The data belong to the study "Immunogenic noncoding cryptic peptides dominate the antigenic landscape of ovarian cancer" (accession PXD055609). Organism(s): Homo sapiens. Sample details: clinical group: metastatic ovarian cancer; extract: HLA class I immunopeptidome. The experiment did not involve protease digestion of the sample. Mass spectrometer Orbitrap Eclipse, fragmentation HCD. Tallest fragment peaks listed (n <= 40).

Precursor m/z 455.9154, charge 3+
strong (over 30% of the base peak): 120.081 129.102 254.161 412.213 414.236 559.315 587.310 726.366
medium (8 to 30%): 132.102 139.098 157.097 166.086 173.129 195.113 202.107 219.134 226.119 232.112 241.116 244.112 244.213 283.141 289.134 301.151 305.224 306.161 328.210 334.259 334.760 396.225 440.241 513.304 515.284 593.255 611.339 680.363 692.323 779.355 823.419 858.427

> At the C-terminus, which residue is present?
Phenylalanine, symbol F.

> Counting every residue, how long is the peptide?
11 residues long.

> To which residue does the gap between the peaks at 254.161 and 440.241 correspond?
The step is 186.080; tryptophan (W) has residue mass 186.079 and matches it.

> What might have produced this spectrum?
RPWFVGDKITF
Confidence: near certain, 99%
Lower-ranked matches: none

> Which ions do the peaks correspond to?
166.086 = y1 | 680.363 = y6 | 254.161 = b2 | 440.241 = b3 | 587.310 = b4 | 858.427 = b7 | 559.315 = a4 | 301.151 = int. GDK | 414.236 = int. GDKI | 120.081 = F immonium

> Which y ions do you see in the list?
y1 and y6.

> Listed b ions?
b2, b3, b4 and b7.

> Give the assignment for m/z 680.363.
At m/z 680.363 the ion is y6, which denotes the last 6 residues (GDKITF), charge 1+.